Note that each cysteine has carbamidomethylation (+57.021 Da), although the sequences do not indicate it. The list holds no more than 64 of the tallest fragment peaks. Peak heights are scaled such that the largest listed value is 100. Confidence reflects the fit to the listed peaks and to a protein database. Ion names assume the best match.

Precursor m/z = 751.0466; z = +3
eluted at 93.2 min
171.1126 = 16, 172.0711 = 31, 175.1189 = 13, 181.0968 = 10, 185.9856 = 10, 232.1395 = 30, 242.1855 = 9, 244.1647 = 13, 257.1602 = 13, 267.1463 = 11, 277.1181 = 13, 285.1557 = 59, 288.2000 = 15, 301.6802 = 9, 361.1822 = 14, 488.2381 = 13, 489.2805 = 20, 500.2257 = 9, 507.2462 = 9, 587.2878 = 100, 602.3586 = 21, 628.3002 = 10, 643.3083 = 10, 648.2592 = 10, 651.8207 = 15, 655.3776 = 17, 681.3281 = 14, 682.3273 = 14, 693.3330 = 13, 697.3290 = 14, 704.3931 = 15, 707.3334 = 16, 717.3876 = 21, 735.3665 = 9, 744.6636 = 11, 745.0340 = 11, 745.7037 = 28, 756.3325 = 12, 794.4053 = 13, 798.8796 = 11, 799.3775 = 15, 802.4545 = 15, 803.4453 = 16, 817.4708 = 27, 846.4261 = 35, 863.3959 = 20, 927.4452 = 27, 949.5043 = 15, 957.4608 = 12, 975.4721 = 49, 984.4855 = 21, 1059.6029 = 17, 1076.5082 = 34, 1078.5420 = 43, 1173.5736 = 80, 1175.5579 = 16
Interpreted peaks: y1 175.1189, y2 232.1395, y3 361.1822, y3^2+ 181.0968, y4 489.2805, y5 602.3586, y5^2+ 301.6802, y6 717.3876, y7 846.4261, y8 975.4721, y8^2+ 488.2381, y9 1076.5082, y10 1173.5736, y10^2+ 587.2878, y11^2+ 651.8207, y13^2+ 798.8796, y14^2+ 863.3959, y15^2+ 927.4452, b2 172.0711, b3 285.1557, b6 655.3776, b7 802.4545, b8 949.5043, b9 1078.5420, y8-H2O 957.4608, y11-NH3^2+ 643.3083, b3-H2O 267.1463, a3 257.1602, prec-H2O^3+ 745.0340, int GL 171.1126, int LK 242.1855, int EF 277.1181
Sequence: NGLLKEFFEPTEEDLKEGR (99%)
Modifications: none
Chemical formula: C100H155N25O34
Calculated monoisotopic mass: 2250.1168 Da
Precursor error: +0.5 ppm
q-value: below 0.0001
Taxon: Bacillus atrophaeus
Neutral mass: 2250.118 Da
Residues whose order the peaks leave open: N1-G2
Another precursor seems to contribute: GEEQEIITVTDLR (2+), giving y2 288.2000, y6 704.3931, b7 799.3775, y7 817.4708, y9 1059.6029

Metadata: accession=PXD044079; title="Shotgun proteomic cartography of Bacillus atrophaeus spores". The specimen is from Bacillus atrophaeus ATCC 9372. Proteins were cut into peptides with trypsin. Spectra were acquired on Q Exactive HF.